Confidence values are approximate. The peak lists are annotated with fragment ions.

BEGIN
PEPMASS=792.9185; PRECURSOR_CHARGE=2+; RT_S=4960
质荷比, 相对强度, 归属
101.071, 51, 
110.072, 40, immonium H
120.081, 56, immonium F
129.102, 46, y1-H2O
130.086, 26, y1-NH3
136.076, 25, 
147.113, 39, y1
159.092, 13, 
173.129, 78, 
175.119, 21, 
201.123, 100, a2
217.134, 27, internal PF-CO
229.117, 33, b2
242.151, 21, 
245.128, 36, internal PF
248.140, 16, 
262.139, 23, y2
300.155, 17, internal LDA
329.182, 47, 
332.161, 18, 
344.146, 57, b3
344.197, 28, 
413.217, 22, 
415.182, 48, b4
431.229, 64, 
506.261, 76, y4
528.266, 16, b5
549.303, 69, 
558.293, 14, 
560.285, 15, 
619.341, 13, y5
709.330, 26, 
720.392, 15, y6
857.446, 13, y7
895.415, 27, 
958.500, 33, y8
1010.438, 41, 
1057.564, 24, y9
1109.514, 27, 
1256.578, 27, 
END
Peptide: N[Deamidated]LDALVTHTLPFDK, very strong
Modifications: deamidation on N1; Monoisotopic mass: 1583.8195 Da; Explained intensity: 53%; Bond coverage: 11 of 13; Source protein: All-trans-retinol dehydrogenase [NAD(+)] ADH4 (ADH4, P08319); Residues: 347-360; Observed mass: 1583.822 Da; Order not shown by the fragments: N1-L2, P11-F12

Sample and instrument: Organism of origin: Homo sapiens. Which fragmentation method? HCD.